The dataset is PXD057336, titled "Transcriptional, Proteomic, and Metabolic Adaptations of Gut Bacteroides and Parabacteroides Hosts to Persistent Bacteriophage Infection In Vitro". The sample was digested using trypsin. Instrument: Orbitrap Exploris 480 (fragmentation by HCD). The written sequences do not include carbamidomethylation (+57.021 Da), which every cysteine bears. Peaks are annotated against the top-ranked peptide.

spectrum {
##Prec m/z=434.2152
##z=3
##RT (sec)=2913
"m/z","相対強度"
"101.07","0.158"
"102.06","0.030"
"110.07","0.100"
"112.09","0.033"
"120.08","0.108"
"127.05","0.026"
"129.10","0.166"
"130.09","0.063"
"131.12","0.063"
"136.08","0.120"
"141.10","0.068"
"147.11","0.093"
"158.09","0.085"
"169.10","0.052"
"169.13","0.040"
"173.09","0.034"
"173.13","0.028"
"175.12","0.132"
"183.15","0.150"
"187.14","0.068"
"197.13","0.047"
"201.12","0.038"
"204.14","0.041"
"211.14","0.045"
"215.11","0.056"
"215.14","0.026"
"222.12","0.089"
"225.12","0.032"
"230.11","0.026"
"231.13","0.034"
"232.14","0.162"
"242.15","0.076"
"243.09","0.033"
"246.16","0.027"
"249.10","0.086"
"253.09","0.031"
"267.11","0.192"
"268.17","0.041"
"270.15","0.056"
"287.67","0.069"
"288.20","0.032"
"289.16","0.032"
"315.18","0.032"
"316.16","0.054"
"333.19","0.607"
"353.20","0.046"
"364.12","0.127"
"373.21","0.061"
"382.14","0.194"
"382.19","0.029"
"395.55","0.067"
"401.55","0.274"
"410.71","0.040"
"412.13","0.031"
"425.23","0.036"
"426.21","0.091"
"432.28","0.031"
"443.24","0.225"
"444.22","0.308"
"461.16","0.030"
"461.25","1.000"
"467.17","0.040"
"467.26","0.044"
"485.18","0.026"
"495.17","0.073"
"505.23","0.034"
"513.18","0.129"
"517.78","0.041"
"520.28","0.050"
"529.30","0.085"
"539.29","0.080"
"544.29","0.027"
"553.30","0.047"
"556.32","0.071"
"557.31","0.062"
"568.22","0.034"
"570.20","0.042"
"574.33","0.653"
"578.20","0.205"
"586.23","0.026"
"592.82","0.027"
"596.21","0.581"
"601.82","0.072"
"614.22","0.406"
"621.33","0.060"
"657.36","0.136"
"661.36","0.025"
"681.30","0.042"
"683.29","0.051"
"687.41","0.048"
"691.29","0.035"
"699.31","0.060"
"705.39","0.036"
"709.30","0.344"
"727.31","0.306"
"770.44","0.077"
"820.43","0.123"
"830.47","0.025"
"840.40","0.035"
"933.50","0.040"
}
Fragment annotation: {"175.12": "y1 +R", "232.14": "y2 +G", "333.19": "y3 +T", "461.25": "y4 +Q", "231.13": "y4++", "574.33": "y5 +L", "287.67": "y5++", "687.41": "y6 +I", "267.11": "b2 +EH", "382.14": "b3 +D", "513.18": "b4 +M", "614.22": "b5 +T", "727.31": "b6 +I", "840.40": "b7 +L", "158.09": "y1-NH3", "215.11": "y2-NH3", "315.18": "y3-H2O", "316.16": "y3-NH3", "443.24": "y4-H2O", "444.22": "y4-NH3", "222.12": "y4-H2O++", "556.32": "y5-H2O", "249.10": "b2-H2O", "364.12": "b3-H2O", "495.17": "b4-H2O", "596.21": "b5-H2O", "709.30": "b6-H2O", "102.06": "a1", "485.18": "a4", "586.23": "a5", "699.31": "a6", "187.14": "internal-TI-CO", "197.13": "internal-TI-H2O", "215.14": "internal-TI", "230.11": "internal-QT", "242.15": "internal-LQ", "253.09": "internal-HD", "101.07": "imm(Q)", "110.07": "imm(H)", "112.09": "imm(R-NH3)"}
Putative IDs:
1. EHDMTILQTGR, probability 99%
PTMs: none
Measured neutral mass: 1299.624 Da
Order taken from the database: E1-H2